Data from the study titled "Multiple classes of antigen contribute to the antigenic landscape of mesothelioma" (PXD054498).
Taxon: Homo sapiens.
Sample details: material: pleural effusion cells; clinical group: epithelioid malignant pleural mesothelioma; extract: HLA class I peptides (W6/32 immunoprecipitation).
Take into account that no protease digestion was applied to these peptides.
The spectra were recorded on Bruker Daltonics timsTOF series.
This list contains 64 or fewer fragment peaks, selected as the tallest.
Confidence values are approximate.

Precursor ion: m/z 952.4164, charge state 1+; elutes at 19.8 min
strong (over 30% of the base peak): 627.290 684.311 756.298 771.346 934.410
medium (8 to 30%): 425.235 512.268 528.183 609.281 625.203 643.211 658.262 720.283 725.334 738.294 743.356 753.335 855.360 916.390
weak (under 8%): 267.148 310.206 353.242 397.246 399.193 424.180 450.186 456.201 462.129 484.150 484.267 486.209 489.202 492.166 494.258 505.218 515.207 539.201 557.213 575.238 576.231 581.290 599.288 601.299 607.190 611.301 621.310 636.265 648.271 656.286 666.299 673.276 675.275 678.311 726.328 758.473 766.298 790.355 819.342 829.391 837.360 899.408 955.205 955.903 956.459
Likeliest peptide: [Gln->pyro-Glu]-QLISSDGSY, very strong
Modified residues: cyclisation to pyroglutamate on the N-terminus; Intensity explained: 56%; Backbone bonds with an ion: 5 of 8; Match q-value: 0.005; Organism: Homo sapiens; Measured neutral mass: 951.409 Da; Order not shown by the fragments: Q1-S4
Peak labels: a3 310.21 | a4 397.25 | b4 425.24 | a5 484.27 | b5-H2O 494.26 | b5 512.27 | y5 528.18 | a6 599.29 | b6-H2O 609.28 | b6 627.29 | b7-H2O 666.30 | b7 684.31 | a8 743.36 | b8-H2O 753.34 | b8 771.35 | p-H2O 934.41